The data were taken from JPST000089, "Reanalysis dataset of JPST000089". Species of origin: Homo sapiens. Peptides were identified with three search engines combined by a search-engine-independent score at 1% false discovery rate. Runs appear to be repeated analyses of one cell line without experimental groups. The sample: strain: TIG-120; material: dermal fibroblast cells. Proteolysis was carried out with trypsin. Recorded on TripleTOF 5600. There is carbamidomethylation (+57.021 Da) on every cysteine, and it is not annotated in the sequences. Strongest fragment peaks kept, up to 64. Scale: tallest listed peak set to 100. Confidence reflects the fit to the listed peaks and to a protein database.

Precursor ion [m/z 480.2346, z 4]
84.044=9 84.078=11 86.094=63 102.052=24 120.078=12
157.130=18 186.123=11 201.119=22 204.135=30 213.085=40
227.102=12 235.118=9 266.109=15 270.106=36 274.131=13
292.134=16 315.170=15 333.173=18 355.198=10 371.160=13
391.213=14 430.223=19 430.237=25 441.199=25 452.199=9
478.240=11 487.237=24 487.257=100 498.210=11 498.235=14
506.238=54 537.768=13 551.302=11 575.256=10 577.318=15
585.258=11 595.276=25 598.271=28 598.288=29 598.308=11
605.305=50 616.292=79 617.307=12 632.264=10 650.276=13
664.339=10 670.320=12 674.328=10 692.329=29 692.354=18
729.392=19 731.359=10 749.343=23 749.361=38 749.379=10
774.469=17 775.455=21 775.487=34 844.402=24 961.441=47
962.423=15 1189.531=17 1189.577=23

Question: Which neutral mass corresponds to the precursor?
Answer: Subtract 1.00728 from the m/z and multiply the result by 4: 1916.909 Da.

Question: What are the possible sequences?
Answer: GPHVDVSGPDIDIEGPEGK (99%)

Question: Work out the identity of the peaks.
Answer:
- y5+, 487.257
- y6+, 616.292
- immonium L/I, 86.094
- b5+, 506.238
- b6+, 605.305
- b10+, 961.441
- internal PD, 213.085
- b8+, 749.361
- y2+, 204.135
- y6-H2O+, 598.288
- b7+, 692.329
- internal PDID, 441.199
- b12++, 595.276
- y8+, 844.402
- y4+, 430.223
- y7+, 729.392
- y3+, 333.173
- b12+, 1189.531
- y3-H2O+, 315.170
- b4+, 391.213
- b3-H2O+, 274.131
- b11++, 537.768
- internal PE, 227.102
- y2-H2O+, 186.123
- a5+, 478.240
- b7-H2O+, 674.328
- a7+, 664.339
- b8-H2O+, 731.359
- internal PH, 235.118
- immonium E-H2O, 84.044